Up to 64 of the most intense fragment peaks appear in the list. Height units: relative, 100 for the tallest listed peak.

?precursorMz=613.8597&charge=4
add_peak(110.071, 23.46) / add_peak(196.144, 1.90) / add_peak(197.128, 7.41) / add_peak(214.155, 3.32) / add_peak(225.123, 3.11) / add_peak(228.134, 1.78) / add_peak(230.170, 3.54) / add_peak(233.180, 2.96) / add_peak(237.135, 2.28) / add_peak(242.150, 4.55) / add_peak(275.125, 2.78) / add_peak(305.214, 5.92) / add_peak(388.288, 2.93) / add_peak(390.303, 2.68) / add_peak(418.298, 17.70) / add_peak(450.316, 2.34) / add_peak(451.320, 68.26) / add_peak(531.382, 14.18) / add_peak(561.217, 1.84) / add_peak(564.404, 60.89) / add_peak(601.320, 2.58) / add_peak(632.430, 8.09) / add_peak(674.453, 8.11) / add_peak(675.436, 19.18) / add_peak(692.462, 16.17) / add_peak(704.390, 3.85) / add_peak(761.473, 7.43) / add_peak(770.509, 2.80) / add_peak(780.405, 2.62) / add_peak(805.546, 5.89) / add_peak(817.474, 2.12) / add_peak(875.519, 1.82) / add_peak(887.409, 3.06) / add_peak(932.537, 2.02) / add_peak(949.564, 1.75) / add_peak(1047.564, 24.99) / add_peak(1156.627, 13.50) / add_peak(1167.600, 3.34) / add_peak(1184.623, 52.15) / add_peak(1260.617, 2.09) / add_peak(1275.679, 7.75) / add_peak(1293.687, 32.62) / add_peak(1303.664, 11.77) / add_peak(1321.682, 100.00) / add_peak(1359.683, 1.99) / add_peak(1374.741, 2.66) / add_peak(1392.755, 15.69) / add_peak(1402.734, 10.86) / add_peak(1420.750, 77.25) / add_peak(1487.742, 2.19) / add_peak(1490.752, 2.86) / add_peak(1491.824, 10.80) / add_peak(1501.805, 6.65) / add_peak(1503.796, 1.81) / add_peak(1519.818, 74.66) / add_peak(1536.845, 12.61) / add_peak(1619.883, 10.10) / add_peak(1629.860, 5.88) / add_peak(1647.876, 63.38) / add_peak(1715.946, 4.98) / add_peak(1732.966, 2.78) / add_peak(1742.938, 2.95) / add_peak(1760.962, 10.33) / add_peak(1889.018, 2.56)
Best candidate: [TMTpro]-IITENGDHHVVQLQLK[TMTpro]
Estimated probability: 0.99
PTMs: a TMTpro tag on the N-terminus and a TMTpro tag on K16 | Formula: C97[13C]14H184N26[15N]4O31 | Theoretical neutral mass: 2451.4095 Da | Error: +0.1 ppm | Share of listed intensity explained: 91% | Bonds covered: 15 of 15 | Neutral mass: 2451.410 Da | Order not shown by the fragments: none
Assigned peaks: Imm-H (110.071) | internal QL-CO (214.155) | internal VQ (228.134) | internal HV (237.135) | internal QL (242.150) | internal HH (275.125) | whole tag (305.214) | a1 (390.303) | b1 (418.298) | y1 (451.320) | b2 (531.382) | y2 (564.404) | b3 (632.430) | y3-H2O (674.453) | y3-NH3 (675.436) | y3 (692.462) | b4 (761.473) | y4 (805.546) | b5 (875.519) | b6 (932.537) | b7 (1047.564) | a8 (1156.627) | b8-NH3 (1167.600) | b8 (1184.623) | a9 (1293.687) | b9-H2O (1303.664) | b9 (1321.682) | a10 (1392.755) | b10-H2O (1402.734) | b10 (1420.750) | a11 (1491.824) | b11-H2O (1501.805) | b11 (1519.818) | a12 (1619.883) | b12-H2O (1629.860) | b12 (1647.876) | a13 (1732.966) | b13-H2O (1742.938) | b13 (1760.962) | b14 (1889.018)

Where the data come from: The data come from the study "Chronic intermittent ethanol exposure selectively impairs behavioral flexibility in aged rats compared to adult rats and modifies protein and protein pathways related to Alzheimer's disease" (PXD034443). Species of origin: Rattus norvegicus. Sample conditions: material: hippocampus; time: aged (70 weeks old at start); tmt mix: ethanol gavage and water gavage rats; fraction: 7. Protein digestion was performed with trypsin. Analysis was carried out on Q Exactive HF.